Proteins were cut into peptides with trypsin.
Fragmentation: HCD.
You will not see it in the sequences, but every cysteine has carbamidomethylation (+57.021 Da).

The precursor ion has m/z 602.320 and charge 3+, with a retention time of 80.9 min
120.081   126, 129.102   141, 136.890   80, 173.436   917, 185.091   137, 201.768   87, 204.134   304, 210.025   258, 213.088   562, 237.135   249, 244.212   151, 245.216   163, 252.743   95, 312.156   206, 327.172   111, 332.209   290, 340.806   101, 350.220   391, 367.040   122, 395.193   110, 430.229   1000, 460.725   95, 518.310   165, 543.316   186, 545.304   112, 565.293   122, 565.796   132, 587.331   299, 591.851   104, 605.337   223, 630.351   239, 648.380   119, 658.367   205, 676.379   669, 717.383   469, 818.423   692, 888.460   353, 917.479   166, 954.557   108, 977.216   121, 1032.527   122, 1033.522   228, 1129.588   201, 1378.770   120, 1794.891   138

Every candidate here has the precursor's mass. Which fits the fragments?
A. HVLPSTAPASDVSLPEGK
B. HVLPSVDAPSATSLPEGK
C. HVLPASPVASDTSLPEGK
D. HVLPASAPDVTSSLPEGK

Candidate D: HVLPASAPDVTSSLPEGK. Matched b and y ions stand at 6 for A, 6 for B, 8 for C and 16 for D.

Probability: 99%
Peak assignments: y2+ (204.13) | y4+ (430.23) | y5+ (543.32) | y6+ (630.35) | y7+ (717.38) | y8+ (818.42) | y9+ (917.48) | y10+ (1032.53) | y11+ (1129.59) | y11++ (565.29) | b2+ (237.14) | b3+ (350.22) | b5+ (518.31) | b6+ (605.34) | b7+ (676.38) | b9+ (888.46) | y1-H2O+ (129.10) | b3-H2O+ (332.21) | b6-H2O+ (587.33) | b7-H2O+ (658.37) | a7+ (648.38) | internal PD-CO (185.09) | internal PD (213.09) | internal PDV (312.16) | y11++ iso1 (565.80)